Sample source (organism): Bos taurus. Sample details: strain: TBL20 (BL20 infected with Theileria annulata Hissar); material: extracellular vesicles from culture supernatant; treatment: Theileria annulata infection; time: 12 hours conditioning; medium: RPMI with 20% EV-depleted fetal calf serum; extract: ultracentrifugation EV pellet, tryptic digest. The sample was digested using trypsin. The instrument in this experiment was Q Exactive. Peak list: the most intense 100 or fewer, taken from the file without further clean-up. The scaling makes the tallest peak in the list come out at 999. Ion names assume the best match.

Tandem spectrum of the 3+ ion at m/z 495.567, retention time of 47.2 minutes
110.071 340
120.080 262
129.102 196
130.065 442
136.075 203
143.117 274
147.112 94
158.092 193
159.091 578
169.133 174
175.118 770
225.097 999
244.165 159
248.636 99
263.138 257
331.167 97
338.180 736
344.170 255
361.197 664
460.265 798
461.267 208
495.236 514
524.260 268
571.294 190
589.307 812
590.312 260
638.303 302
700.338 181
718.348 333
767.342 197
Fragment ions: 175.118 (y1), 361.197 (y2), 460.265 (y3), 589.307 (y4), 718.348 (y5), 225.097 (b2), 338.180 (b3), 524.260 (b4), 638.303 (b5), 767.342 (b6), 158.092 (y1-NH3), 344.170 (y2-NH3), 571.294 (y4-H2O), 700.338 (y5-H2O), 110.071 (immonium H), 159.091 (immonium W), 461.267 (y3 M+1), 590.312 (y4 M+1)
Proposed peptide: SHLWNEEEVWR
Estimated probability: 99%
Modifications: none
Calculated mass: 1483.6844 Da
Backbone bonds with an ion: 9 of 10
Protein: STEAP3 metalloreductase (STEAP3, A0A3Q1LPT9)
Observed mass: 1483.679 Da
Order not fixed by the main ion series: S1-H2